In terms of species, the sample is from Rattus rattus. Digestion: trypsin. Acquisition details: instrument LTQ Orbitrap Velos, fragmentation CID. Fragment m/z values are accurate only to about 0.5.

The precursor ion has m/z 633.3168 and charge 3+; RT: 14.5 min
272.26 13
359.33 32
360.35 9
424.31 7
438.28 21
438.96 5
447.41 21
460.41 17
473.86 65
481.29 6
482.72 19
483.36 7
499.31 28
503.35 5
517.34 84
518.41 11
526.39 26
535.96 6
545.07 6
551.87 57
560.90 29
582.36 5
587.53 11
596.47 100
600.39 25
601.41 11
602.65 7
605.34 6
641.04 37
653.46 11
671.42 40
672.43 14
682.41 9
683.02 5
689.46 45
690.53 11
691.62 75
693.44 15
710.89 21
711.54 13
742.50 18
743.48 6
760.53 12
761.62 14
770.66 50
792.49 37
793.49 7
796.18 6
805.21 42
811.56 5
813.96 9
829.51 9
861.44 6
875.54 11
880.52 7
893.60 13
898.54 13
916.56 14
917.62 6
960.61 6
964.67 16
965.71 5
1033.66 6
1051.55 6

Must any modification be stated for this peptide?
Yes: an iTRAQ 8-plex tag on the N-terminus.

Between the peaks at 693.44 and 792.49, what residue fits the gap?
The gap equals 99.05 and corresponds to valine (V), which has a residue mass of 99.07.

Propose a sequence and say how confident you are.
* [iTRAQ8plex]-GSDEVTASSAATGTSPR, 99%

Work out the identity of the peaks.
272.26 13 y2
359.33 32 y3
360.35 9 y3 13C
424.31 7 y9^2
438.28 21 none
438.96 5 none
447.41 21 none
460.41 17 y4
473.86 65 none
481.29 6 none
482.72 19 none
483.36 7 none
499.31 28 y5-H2O
503.35 5 y11^2
517.34 84 y5
518.41 11 y5 13C
526.39 26 b8^2
535.96 6 none
545.07 6 none
551.87 57 none
560.90 29 b9-H2O^2
582.36 5 none
587.53 11 none
596.47 100 b10-H2O^2
600.39 25 y6-H2O
601.41 11 none
602.65 7 none
605.34 6 b10^2
641.04 37 b11^2
653.46 11 none
671.42 40 y7-H2O
672.43 14 none
682.41 9 b12-H2O^2
683.02 5 none
689.46 45 y7
690.53 11 y7 13C
691.62 75 b12^2
693.44 15 b4
710.89 21 b13-H2O^2
711.54 13 none
742.50 18 y8-H2O
743.48 6 none
760.53 12 y8
761.62 14 b14-H2O^2
770.66 50 b14^2
792.49 37 b5
793.49 7 b5 13C
796.18 6 none
805.21 42 b15-H2O^2
811.56 5 none
813.96 9 b15^2
829.51 9 y9-H2O
861.44 6 none
875.54 11 b6-H2O
880.52 7 none
893.60 13 b6
898.54 13 none
916.56 14 y10-H2O
917.62 6 y10-H2O 13C
960.61 6 none
964.67 16 b7
965.71 5 b7 13C
1033.66 6 b8-H2O
1051.55 6 b8

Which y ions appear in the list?
y2, y3, y4, y5, y7, y8, y9 and y11.

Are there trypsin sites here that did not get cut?
No site was missed.